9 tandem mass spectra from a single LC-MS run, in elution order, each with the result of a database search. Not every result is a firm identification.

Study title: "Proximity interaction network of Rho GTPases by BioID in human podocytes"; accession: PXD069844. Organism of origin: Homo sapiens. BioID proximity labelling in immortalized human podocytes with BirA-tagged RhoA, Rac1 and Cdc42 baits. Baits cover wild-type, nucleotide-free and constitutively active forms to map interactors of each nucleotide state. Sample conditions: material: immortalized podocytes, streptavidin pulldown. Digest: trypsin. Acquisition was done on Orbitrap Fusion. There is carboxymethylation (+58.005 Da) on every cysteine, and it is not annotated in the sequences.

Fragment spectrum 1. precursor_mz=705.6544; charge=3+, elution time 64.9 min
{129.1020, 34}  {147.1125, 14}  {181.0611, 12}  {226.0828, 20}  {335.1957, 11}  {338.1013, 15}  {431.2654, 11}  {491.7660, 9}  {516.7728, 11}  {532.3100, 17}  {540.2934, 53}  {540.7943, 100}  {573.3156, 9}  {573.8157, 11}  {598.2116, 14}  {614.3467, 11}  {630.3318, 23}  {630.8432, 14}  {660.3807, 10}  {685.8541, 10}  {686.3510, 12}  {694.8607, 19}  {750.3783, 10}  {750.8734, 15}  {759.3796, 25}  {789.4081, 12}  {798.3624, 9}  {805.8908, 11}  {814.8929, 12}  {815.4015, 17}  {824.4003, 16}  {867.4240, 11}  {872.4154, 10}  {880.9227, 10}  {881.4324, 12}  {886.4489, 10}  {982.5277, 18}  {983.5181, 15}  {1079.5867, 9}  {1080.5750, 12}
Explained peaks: 147.11 -> y1+; 431.27 -> y4+; 532.31 -> y5+; 660.38 -> y6+; 789.41 -> y7+; 516.77 -> y9++; 573.32 -> y10++; 630.33 -> y11++; 694.86 -> y12++; 759.38 -> y13++; 880.92 -> y15++; 226.08 -> b2+; 598.21 -> b5+; 129.10 -> y1-H2O+; 685.85 -> y12-H2O++; 686.35 -> y12-NH3++; 750.38 -> y13-H2O++; 750.87 -> y13-NH3++; 814.89 -> y14-H2O++; 872.42 -> y15-NH3++; 338.10 -> b3-NH3+; 573.82 -> y10++ isotope; 815.40 -> y14-H2O++ isotope; 881.43 -> y15++ isotope
Candidate sequences:
  [Gln->pyro-Glu]-QNENEEENLDKEQTGNLK [99%]
Molecular formula: C85H135N25O38
Monoisotopic mass: 2113.9400 Da
Precursor error: +0.7 ppm
Source protein: ATP-dependent RNA helicase DDX24 (DDX24, Q9GZR7)
Position in protein: 353-370
Observed mass: 2113.941 Da

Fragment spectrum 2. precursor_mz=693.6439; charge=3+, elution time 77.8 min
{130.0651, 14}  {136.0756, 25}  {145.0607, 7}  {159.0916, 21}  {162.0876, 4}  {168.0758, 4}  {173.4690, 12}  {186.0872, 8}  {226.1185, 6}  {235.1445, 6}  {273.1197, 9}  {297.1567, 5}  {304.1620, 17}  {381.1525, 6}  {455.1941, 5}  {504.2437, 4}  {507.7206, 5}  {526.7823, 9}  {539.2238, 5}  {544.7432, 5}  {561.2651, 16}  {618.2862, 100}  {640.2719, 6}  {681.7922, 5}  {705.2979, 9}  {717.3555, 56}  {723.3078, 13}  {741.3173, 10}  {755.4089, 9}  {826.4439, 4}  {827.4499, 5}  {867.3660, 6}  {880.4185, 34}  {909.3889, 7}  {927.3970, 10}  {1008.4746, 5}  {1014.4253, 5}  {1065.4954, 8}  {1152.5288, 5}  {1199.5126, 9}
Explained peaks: 304.16 -> y2+; 1065.50 -> y8+; 1152.53 -> y9+; 927.40 -> b8+; 1014.43 -> b9+; 507.72 -> b9++; 909.39 -> b8-H2O+; 455.19 -> b8-H2O++
Candidate sequences:
  QCGKAFSFSSSFRM[Oxidation]HER [60%]
Observed mass: 2077.910 Da

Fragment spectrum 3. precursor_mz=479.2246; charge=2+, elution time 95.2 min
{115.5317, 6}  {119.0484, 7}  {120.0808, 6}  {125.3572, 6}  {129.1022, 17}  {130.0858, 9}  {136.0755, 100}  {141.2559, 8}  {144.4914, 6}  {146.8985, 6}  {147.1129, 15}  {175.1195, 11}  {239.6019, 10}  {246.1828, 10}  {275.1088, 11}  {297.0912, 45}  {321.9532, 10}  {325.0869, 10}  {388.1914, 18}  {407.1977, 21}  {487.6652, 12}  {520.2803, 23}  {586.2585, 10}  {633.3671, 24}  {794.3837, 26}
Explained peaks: 147.11 -> y1+; 246.18 -> y2+; 407.20 -> y3+; 520.28 -> y4+; 633.37 -> y5+; 794.38 -> y6+; 325.09 -> b2+; 129.10 -> y1-H2O+; 130.09 -> y1-NH3+; 297.09 -> a2+; 275.11 -> internal-CL; 388.19 -> internal-CLI; 136.08 -> immonium Y
Candidate sequences:
  YCLICVK [99%]
Molecular formula: C42H68N8O13S2
Monoisotopic mass: 956.4347 Da
Precursor error: -0.1 ppm
Source protein: Lysine-specific demethylase PHF2 (PHF2, O75151)
Position in protein: 236-242
Observed mass: 956.435 Da

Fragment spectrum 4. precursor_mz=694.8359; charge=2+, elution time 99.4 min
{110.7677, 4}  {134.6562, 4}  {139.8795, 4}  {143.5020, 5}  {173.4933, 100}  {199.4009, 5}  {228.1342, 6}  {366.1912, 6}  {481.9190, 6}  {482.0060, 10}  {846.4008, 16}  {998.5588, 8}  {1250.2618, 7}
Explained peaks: 846.40 -> y6+; 228.13 -> b2+
Candidate sequences:
  NLSEVPQCVWR [60%]
Observed mass: 1387.657 Da

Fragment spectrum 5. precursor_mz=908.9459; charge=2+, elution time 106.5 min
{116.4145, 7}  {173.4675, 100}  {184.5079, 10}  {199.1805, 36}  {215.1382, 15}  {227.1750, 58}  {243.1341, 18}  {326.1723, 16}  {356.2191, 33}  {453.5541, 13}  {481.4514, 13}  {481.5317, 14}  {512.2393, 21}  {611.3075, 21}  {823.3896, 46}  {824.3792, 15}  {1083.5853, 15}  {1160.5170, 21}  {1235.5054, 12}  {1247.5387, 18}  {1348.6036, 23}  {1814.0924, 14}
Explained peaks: 512.24 -> y4+; 611.31 -> y5+; 823.39 -> y7+; 1160.52 -> y10+; 1247.54 -> y11+; 1348.60 -> y12+; 227.18 -> b2+; 356.22 -> b3+; 199.18 -> a2+; 215.14 -> internal-LT; 243.13 -> internal-LE
Candidate sequences:
  LLELTSSYSPDVSDYK [99%]
Molecular formula: C81H125N17O30
Monoisotopic mass: 1815.8778 Da
Precursor error: -0.3 ppm
Source protein: Coilin (COIL, P38432)
Position in protein: 481-496
Observed mass: 1815.877 Da

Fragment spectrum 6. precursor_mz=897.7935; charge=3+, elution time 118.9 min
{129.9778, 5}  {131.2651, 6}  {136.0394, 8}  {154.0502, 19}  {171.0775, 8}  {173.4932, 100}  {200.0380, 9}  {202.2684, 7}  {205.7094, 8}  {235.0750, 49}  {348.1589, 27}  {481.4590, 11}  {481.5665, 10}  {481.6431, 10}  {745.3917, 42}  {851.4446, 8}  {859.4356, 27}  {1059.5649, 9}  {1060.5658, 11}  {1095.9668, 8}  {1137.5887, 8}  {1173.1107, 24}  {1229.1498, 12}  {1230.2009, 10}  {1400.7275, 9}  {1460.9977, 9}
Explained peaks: 745.39 -> y7+; 859.44 -> y8+; 1400.73 -> y13+; 1229.15 -> y23++; 235.08 -> b2+; 348.16 -> b3+; 171.08 -> b2-CH4SO+; 851.44 -> b16-H2O++
Candidate sequences:
  SM[Oxidation]IASTAITVHYLDLSLNPSGEVTR [60%]
Observed mass: 2690.359 Da

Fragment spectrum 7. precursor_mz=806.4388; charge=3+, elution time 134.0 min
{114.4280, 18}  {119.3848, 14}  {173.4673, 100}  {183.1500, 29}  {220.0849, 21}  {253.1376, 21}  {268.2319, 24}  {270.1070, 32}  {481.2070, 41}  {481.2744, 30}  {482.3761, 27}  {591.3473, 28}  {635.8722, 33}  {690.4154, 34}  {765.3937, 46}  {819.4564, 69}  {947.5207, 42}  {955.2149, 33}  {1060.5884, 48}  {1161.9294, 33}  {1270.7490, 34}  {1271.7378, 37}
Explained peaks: 591.35 -> y5+; 690.42 -> y6+; 819.46 -> y7+; 947.52 -> y8+; 1060.59 -> y9+; 1270.75 -> y11+; 635.87 -> y11++; 765.39 -> b7+; 270.11 -> internal-PGD
Candidate sequences:
  GQHETVIPGDLPLIQEVTTTLR [90%]
Molecular formula: C106H177N29O35
Monoisotopic mass: 2416.2962 Da
Precursor error: -0.7 ppm
Source protein: Dedicator of cytokinesis protein 1 (DOCK1, Q14185)
Position in protein: 76-97
Observed mass: 2416.295 Da

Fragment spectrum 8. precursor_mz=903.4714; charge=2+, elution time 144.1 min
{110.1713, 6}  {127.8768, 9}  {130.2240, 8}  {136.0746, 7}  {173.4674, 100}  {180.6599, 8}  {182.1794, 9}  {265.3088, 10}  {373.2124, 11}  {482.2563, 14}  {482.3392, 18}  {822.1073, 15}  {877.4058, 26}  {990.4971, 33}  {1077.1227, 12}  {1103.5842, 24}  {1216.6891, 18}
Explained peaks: 877.41 -> y7+; 990.50 -> y8+; 1103.58 -> y9+; 136.07 -> immonium Y
Candidate sequences:
  YLPDTLLLEECGLLR [60%]
Observed mass: 1804.928 Da

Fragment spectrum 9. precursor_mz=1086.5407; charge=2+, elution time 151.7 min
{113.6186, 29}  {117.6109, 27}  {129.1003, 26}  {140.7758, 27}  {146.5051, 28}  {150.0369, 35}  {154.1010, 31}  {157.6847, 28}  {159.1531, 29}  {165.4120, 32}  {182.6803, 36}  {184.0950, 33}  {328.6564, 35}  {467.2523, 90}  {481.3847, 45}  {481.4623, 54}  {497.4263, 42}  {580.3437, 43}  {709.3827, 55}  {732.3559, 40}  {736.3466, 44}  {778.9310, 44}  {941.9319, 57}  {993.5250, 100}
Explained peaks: 732.36 -> y12++; 467.25 -> b4+; 580.34 -> b5+; 709.38 -> b6+
Candidate sequences:
  [Gln->pyro-Glu]-QIEILELEDLEKECSLAR [60%]
Observed mass: 2171.067 Da